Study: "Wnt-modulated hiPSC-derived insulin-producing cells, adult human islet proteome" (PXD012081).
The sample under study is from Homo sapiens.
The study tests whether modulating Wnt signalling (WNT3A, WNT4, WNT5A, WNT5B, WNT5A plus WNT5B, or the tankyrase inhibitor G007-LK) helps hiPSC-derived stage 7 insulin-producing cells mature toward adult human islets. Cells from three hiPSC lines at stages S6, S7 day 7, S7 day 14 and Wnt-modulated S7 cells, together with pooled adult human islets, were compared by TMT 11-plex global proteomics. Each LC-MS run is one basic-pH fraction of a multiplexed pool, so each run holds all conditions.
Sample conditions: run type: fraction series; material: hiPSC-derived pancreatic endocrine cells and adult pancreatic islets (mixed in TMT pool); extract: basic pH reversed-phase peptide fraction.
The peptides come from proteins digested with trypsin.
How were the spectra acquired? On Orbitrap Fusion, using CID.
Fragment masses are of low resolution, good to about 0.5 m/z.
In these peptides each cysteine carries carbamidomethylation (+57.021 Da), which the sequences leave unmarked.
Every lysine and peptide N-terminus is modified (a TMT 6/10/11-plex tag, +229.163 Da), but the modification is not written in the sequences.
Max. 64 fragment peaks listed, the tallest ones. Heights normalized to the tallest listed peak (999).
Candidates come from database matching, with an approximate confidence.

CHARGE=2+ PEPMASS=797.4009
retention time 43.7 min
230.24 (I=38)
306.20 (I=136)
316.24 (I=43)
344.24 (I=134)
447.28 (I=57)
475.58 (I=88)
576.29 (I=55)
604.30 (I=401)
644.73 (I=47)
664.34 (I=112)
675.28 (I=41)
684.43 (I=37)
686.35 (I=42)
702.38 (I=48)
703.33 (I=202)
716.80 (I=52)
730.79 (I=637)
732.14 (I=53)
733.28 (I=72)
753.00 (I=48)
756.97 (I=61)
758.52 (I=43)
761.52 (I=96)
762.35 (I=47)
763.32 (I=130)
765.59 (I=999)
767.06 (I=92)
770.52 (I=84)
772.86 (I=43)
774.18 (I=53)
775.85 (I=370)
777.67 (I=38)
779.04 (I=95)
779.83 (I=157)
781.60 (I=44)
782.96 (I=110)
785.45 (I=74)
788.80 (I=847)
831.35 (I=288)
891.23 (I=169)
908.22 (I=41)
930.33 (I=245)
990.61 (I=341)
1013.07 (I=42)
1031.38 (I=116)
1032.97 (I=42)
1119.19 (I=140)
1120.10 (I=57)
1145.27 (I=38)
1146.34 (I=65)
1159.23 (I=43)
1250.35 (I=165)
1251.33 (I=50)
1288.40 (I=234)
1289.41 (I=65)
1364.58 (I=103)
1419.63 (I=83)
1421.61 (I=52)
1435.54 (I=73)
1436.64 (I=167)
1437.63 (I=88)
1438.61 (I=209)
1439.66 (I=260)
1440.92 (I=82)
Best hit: NMEVQVTQEMR 99%
Precursor error: +1.2 ppm
Bonds covered: 9 of 10
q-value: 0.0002
Observed mass: 1592.787 Da
Order not fixed by the main ion series: Q8-E9
Fragment annotation: 306.20: y2, 316.24: a1, 344.24: b1, 447.28: a2, 576.29: a3, 604.30: b3, 664.34: y5, 675.28: a4, 686.35: b4-17, 703.33: b4, 763.32: y6, 788.80: parent-18^2, 831.35: b5, 891.23: y7, 930.33: b6, 990.61: y8, 1031.38: b7, 1119.19: y9, 1120.10: y9 M+1, 1250.35: y10, 1251.33: y10 M+1, 1288.40: b9, 1289.41: b9 M+1, 1419.63: b10